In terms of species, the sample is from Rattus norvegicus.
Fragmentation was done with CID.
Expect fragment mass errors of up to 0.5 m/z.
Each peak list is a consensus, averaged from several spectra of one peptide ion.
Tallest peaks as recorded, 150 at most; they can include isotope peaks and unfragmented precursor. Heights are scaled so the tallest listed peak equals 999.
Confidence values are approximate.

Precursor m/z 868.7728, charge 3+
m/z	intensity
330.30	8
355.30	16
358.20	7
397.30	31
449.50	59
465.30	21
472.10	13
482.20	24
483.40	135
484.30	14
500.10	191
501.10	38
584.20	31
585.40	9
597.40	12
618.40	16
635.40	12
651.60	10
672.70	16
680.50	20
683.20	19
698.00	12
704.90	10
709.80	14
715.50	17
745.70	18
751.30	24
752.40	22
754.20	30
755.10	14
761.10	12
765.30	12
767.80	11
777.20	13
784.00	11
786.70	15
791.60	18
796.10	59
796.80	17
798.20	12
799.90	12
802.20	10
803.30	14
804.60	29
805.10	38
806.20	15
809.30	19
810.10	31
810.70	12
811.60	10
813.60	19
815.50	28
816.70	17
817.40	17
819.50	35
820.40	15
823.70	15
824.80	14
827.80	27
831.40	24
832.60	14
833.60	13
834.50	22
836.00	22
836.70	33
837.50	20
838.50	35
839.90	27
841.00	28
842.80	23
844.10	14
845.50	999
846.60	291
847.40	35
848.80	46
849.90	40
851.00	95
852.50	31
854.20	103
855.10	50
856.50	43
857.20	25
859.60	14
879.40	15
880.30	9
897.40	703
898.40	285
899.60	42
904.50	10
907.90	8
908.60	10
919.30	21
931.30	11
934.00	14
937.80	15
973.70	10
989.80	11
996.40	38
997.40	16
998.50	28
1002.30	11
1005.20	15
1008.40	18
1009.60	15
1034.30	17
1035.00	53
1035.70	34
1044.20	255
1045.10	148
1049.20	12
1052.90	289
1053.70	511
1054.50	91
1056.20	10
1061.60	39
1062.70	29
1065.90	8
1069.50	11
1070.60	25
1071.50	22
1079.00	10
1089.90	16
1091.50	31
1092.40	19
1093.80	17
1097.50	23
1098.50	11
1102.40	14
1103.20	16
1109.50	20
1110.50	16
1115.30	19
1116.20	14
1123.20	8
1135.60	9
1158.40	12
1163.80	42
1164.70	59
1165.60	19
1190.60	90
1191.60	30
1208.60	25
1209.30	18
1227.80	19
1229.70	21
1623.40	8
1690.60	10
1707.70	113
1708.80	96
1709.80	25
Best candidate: AAEEVPPPSEGLTSAATVPESTPPAAK
Certainty: 90%
Modifications: none
Elemental formula: C113H182N28O42
Monoisotopic mass: 2603.2966 Da
Matched intensity: 48%
Cleavages seen: 7 of 26
Source protein: Protein CASC3 (Casc3, Q8K3X0)
Location: 417-443
Residues the ladder does not order: A1-V5, P6-A16, P19-S21, P23-A26
Fragment ions: 483.40 is y5; 584.20 is y6; 897.40 is y9; 996.40 is y10; 1097.50 is y11; 500.10 is b5; 1707.70 is b18; 854.20 is b18++; 1061.60 is b22++; 1229.70 is b26++; 465.30 is y5-H2O; 1044.20 is y22-H2O++; 482.20 is b5-H2O; 845.50 is b18-H2O++; 1052.90 is y22++ or b22-H2O++; 484.30 is y5 isotope; 501.10 is b5 isotope; 898.40 is y9 isotope; 997.40 is y10 isotope; 1098.50 is y11 isotope; 1708.80 is b18 isotope